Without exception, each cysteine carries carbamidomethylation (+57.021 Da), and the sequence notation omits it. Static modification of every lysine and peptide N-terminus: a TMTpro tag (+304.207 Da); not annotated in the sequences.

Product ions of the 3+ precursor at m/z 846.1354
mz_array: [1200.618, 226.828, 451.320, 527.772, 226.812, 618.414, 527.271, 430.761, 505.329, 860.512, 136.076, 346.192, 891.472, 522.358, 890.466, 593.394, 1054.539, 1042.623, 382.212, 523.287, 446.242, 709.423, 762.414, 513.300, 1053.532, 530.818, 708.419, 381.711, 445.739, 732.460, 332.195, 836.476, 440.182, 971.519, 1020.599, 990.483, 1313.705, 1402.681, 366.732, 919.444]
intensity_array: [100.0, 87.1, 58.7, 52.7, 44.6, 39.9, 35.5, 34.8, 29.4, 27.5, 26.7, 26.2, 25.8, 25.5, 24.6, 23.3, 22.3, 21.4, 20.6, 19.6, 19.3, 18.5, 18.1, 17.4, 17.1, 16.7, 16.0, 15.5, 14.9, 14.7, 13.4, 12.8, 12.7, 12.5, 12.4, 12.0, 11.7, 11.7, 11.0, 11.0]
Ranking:
* TVINQVTYLPIASEVTDVNR: good, 90%
Elemental formula: C106[13C]7H187N27[15N]2O36
Precursor error: -1.0 ppm
Share of listed intensity explained: 28%
Neutral mass: 2535.384 Da
Residues whose order the peaks leave open: T1-V2, V6-Y8, P10-I11, S13-R20
Assignments:
ion	m/z
immonium Y	136.08
b2	505.33
b3	618.41
b4	732.46
b5	860.51
y8	919.44
y9	990.48
b7-H2O	1042.62
y11	1200.62
y12	1313.71

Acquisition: Proteolysis was carried out with trypsin. Data were collected on Orbitrap Fusion Lumos.